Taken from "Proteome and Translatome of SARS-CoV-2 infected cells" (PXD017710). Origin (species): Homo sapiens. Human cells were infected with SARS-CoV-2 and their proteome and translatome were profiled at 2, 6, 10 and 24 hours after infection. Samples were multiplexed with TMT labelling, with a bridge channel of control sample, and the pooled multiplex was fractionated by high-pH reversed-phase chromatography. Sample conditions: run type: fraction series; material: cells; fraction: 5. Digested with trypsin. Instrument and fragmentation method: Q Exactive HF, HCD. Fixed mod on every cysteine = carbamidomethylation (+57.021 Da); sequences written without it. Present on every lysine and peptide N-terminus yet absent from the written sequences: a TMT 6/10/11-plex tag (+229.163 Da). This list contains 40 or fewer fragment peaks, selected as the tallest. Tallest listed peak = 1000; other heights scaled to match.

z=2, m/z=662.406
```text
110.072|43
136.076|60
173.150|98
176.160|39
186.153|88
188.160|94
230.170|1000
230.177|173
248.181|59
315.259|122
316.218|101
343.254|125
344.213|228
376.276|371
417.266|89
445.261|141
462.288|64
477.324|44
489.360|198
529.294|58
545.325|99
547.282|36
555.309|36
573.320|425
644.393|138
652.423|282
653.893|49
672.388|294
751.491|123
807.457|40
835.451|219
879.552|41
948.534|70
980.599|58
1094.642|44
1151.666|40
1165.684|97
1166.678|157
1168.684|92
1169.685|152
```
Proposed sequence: NTQVYLK
Probability correct: 0.99
Could also be: none
Modifications: only the fixed ones | Molecular formula: C55[13C]8H104N12[15N]2O16 | Theoretical neutral mass: 1322.7964 Da | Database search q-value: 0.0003 | From protein: PAX3- and PAX7-binding protein 1 (PAXBP1, Q9Y5B6) | Protein positions: 728-734 | Protein's organism: Homo sapiens
Peak assignments: y1+ = 376.276; y2+ = 489.360; y3+ = 652.423; y4+ = 751.491; y5+ = 879.552; y6+ = 980.599; b1+ = 344.213; b2+ = 445.261; b3+ = 573.320; b4+ = 672.388; b5+ = 835.451; b6+ = 948.534; b3-H2O+ = 555.309; a1+ = 316.218; a2+ = 417.266; a3+ = 545.325; a4+ = 644.393; a5+ = 807.457; p-NH3++ = 653.893; imm. Y = 136.076; tag ion = 230.170